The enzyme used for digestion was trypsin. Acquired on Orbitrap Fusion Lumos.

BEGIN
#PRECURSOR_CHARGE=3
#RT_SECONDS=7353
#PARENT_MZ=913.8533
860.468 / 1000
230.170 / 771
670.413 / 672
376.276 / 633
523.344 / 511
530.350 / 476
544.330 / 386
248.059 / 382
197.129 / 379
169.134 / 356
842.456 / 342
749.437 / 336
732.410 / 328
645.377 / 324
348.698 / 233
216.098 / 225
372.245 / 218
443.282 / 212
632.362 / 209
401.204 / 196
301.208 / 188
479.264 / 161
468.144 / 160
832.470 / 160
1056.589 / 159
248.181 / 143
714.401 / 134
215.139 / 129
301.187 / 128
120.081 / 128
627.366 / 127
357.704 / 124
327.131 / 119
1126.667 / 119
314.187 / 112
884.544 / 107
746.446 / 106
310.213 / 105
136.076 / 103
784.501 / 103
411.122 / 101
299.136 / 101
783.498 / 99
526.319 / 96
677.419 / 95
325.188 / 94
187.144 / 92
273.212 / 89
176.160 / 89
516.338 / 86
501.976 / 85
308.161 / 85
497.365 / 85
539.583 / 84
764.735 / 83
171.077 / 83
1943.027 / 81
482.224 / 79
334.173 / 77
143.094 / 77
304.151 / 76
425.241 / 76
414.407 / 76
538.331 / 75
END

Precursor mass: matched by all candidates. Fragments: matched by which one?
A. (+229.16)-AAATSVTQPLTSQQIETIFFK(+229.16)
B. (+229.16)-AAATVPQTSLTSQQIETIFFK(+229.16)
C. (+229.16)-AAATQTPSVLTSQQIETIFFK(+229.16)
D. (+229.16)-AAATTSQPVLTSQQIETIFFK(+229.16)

(+229.16)-AAATTSQPVLTSQQIETIFFK(+229.16), choice D.

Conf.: very high
Peaks accounted for:
y1: 376.276
y2: 523.344
y3: 670.413
y4: 783.498
y5: 884.544
y7: 1126.667
b1: 301.208
b2: 372.245
b3: 443.282
b4: 544.330
b5: 645.377
b6: 732.410
b7: 860.468
b9: 1056.589
b4-H2O: 526.319
b5-H2O: 627.366
b6-H2O: 714.401
b7-H2O: 842.456
a1: 273.212
a4: 516.338
a7: 832.470
internal PV-CO: 169.134
internal LT-CO: 187.144
internal PV: 197.129
internal LT: 215.139
internal SQ: 216.098
internal PVL: 310.213
internal QPV: 325.188
immonium F: 120.081
tag ion: 230.170